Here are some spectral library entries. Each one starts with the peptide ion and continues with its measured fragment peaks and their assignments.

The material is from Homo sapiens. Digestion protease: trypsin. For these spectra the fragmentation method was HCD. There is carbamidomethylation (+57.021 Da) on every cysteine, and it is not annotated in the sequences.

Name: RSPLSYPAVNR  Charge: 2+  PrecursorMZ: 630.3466
147.113 104
155.082 92
157.109 230 y1-H2O
175.119 555 y1
183.149 113
199.119 231
227.115 135 b2-NH3
233.190 120
244.142 171 b2
272.135 181 y2-NH3
272.171 111
277.216 227
469.254 131
539.295 115 y5-NH3
541.311 94 b5
556.320 193 y5
568.322 124
613.330 92
615.344 171
621.344 307 prec-H2O²⁺
621.836 999 prec-NH3²⁺
676.376 95 a6
696.381 137
704.375 268 b6
711.362 100
719.379 144 y6
774.883 112
775.386 145
806.417 168 y7
810.420 161
844.465 100 a8
872.465 228 b8
943.543 151 a9
971.533 197 b9
1016.551 522 y9
1085.574 180 b10
1086.572 211 b10 M+1
1103.586 428 y10
1169.608 118
1200.632 126
Chance of being right: 99%